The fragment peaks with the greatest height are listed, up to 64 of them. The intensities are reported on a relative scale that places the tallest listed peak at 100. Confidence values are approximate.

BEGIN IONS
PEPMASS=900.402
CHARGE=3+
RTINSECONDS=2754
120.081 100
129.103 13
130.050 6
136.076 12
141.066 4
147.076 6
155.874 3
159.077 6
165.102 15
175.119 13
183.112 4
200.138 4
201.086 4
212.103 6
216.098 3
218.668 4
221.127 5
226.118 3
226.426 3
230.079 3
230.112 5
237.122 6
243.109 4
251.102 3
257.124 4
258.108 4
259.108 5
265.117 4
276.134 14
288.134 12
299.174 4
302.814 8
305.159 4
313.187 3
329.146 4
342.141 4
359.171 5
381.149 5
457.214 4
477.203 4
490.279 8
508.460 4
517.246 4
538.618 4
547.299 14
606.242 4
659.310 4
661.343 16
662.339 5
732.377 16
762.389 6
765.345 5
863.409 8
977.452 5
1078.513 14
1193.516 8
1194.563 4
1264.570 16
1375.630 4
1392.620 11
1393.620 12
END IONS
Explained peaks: 120.08: F immonium, 136.08: Y immonium, 141.07: b2-H2O+, 159.08: b2+, 175.12: y1+, 212.10: QT-H2O internal, 216.10: TN internal, 226.12: GPA internal, 230.11: QT internal, 237.12: TY-CO internal, 243.11: QN internal, 265.12: TY internal, 276.13: FQ internal, 288.13: b3-H2O+, 305.16: y2-NH3+, 381.15: NEH internal, 490.28: y4+, 517.25: b5-H2O+, 547.30: y5+, 661.34: y6+, 732.38: y7+, 765.35: y14++, 863.41: y8+, 977.45: y9+, 1078.51: y10+, 1193.52: y11+, 1264.57: y12+, 1375.63: y13-NH3+, 1392.62: y13+, 1393.62: y13+ isotope
Proposed sequence: GTFQTYTQNEHQADTNMANGPAFR (near certain)
PTMs: none
Elemental formula: C114H167N35O40S
Explained intensity: 69%
Stretches of unproven order: G1-T2, F3-E10, P21-F23

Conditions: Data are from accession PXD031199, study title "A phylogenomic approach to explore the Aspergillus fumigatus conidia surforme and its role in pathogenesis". Recorded for this sample: material: conidial surface peptides (trypsin shaving); medium: potato dextrose agar. Digestion enzyme: trypsin. Instrument for these spectra: Q Exactive HF.